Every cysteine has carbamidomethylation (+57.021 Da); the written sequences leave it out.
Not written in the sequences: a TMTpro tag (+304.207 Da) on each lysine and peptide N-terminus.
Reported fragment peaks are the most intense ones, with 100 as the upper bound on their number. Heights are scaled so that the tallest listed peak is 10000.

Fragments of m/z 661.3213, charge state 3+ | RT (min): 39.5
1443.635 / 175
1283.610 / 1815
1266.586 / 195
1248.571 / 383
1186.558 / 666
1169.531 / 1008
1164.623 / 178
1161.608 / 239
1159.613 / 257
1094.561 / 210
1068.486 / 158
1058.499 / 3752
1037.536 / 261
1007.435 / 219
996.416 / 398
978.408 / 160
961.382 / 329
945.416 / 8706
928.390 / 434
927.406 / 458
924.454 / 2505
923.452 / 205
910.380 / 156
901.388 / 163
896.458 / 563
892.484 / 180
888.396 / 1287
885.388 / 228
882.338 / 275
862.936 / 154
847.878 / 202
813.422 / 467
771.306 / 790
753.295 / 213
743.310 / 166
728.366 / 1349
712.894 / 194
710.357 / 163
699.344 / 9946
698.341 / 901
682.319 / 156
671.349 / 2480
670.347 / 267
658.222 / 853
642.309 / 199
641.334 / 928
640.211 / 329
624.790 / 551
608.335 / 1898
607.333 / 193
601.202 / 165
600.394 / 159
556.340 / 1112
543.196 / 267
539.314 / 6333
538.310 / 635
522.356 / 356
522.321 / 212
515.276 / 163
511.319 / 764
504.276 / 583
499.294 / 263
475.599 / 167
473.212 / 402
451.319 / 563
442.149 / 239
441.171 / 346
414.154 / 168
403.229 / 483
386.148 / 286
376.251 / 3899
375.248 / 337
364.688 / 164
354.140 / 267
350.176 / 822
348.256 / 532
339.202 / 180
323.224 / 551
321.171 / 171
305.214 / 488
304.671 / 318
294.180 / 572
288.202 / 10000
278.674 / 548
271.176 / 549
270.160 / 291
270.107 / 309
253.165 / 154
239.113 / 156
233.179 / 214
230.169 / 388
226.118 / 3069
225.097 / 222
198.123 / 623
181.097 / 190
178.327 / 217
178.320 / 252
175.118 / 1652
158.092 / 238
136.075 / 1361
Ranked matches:
1. AYCPQIGCSHTDIR	almost certain, 99%
PTMs: only the fixed ones | Formula: C77[13C]7H133N23[15N]2O26S2 | Precursor error: -2.5 ppm | Backbone bonds with an ion: 13 of 13 | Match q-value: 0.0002 | Protein match: E3 SUMO-protein ligase NSE2 (NSMCE2, Q96MF7) | Location: 208-221 | Protein's organism: Homo sapiens | Observed mass: 1980.942 Da
Assigned peaks: 136.08 (imm Y), 158.09 (y1-NH3), 175.12 (y1), 198.12 (int. PQ-CO), 225.10 (int. SH), 226.12 (int. PQ), 239.11 (int. HT), 271.18 (y2-NH3), 288.20 (y2), 305.21 (intact tag), 321.17 (y5++), 339.20 (int. PQI), 348.26 (a1), 354.14 (int. HTD), 364.69 (y6++), 376.25 (b1), 386.15 (int. CPQ), 403.23 (y3), 441.17 (int. SHTD), 442.15 (int. GCSH), 473.21 (y8++), 504.28 (y4), 511.32 (a2), 539.31 (b2), 641.33 (y5), 642.31 (y11++), 671.35 (a3), 699.34 (b3), 710.36 (y6-H2O), 728.37 (y6), 847.88 (b12++), 888.40 (y7), 896.46 (a5), 924.45 (b5), 927.41 (y8-H2O), 928.39 (y8-NH3), 945.42 (y8), 1037.54 (b6), 1058.50 (y9), 1094.56 (b7), 1169.53 (y10-NH3), 1186.56 (y10), 1266.59 (y11-NH3), 1283.61 (y11), 1443.64 (y12)

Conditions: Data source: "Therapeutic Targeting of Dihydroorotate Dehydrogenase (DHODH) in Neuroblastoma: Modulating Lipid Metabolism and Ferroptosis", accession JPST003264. Species of origin: Homo sapiens. Recorded for this sample: strain: SK-N-BE(2)C; material: cells; medium: DMEM with 10% fetal bovine serum; mixed conditions: Regorafenib vs DMSO vehicle, DHODH shRNA knockdown vs LacZ control; fraction: fraction 7. Digestion was done with trypsin. The mass spectrometer used was Orbitrap Fusion Lumos, with HCD as the fragmentation method.